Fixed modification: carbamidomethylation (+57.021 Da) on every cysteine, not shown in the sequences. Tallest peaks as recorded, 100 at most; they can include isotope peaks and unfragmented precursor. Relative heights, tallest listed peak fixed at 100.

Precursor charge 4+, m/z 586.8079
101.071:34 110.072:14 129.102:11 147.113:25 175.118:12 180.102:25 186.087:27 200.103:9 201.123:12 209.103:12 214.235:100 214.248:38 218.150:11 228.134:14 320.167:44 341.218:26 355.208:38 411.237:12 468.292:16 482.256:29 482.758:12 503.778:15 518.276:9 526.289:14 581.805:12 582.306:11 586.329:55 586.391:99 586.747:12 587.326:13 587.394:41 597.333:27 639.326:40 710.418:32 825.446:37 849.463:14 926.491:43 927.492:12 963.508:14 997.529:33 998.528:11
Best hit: IM(ox)IHQPLGGAQGQATDIEIHAK, 0.99
Modified residues: oxidation on M2
Elemental formula: C101H166N30O32S
Mass error: +0.8 ppm
Backbone bonds with an ion: 13 of 21
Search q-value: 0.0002
Neutral mass: 2343.202 Da
Stretches of unproven order: I1-Q5, P6-L7, A10-Q11, G12-Q13
Labelled peaks:
imm(Q)	101.07
imm(H)	110.07
y1-H2O+	129.10
y1+	147.11
internal QG	186.09
internal AQ	200.10
y2-NH3+	201.12
internal HA	209.10
y2+	218.15
internal LGG	228.13
b5++	320.17
y3+	355.21
y4+	468.29
b9++	482.26
b9++ M+1	482.76
b11++	581.81
b11++ M+1	582.31
y5+	597.33
b5+	639.33
y6+	710.42
y7+	825.45
b7+	849.46
y8+	926.49
y8+ M+1	927.49
b9+	963.51
y9+	997.53
y9+ M+1	998.53

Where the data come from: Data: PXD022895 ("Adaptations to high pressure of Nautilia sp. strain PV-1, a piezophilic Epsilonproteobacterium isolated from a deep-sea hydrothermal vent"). The specimen is from Nautilia sp. PV-1. The sample: strain: PV-1; material: cells; genome: NZ_CP026530. The digestion used trypsin. Spectrometer: Q Exactive HF.